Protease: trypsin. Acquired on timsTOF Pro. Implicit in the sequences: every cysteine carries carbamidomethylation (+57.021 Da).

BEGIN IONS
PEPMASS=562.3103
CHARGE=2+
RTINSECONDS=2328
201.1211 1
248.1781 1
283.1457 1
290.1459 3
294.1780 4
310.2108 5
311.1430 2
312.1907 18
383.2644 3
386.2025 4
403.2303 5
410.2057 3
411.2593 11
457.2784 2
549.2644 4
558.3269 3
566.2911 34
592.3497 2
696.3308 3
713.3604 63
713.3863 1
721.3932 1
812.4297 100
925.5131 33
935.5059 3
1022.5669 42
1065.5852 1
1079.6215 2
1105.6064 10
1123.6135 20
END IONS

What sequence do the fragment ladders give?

Precursor at m/z 562.3103 and 2+, hence neutral mass 1122.606 Da.

Beginning at water plus a proton (19.018), read the y ions from the C-terminus:
y2 290.1459: +271.1281 = a gap, perhaps D + R
y3 403.2303: +113.0844 = L/I
y4 566.2911: +163.0608 = Y
y5 713.3604: +147.0693 = F
y6 812.4297: +99.0693 = V
y7 925.5131: +113.0834 = L/I
y8 1022.5669: +97.0538 = P
From the last y ion to the whole peptide (MH+): 101.05 = T

b series, reading in from the N-terminus, initial value a proton (1.007):
b 312.1907: +311.1834 = an unresolved gap
b 411.2593: +99.0686 = V
b 558.3269: +147.0676 = F
b 721.3932: +163.0663 = Y
How far from the last b ion to MH+ minus water? 384.21 = an unresolved gap

The steps fix TPLVFYL[gap 271.1281], where a mass stands for residues that they leave open. I and L are not distinguished.

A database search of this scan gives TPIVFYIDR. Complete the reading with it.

271.1281: DR, 271.128 by calculation
The peptide's calculated mass is 1122.607 Da.

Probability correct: 99%
Labelled peaks: 290.1459: y2 | 294.1780: b3-18 | 310.2108: internal PIV | 312.1907: b3 | 383.2644: a4 | 386.2025: y3-17 | 403.2303: y3 | 410.2057: internal VFY | 411.2593: b4 | 457.2784: internal PIVF | 549.2644: y4-17 | 558.3269: b5 | 566.2911: y4 | 696.3308: y5-17 | 713.3604: y5 | 721.3932: b6 | 812.4297: y6 | 925.5131: y7 | 1022.5669: y8 | 1123.6135: prec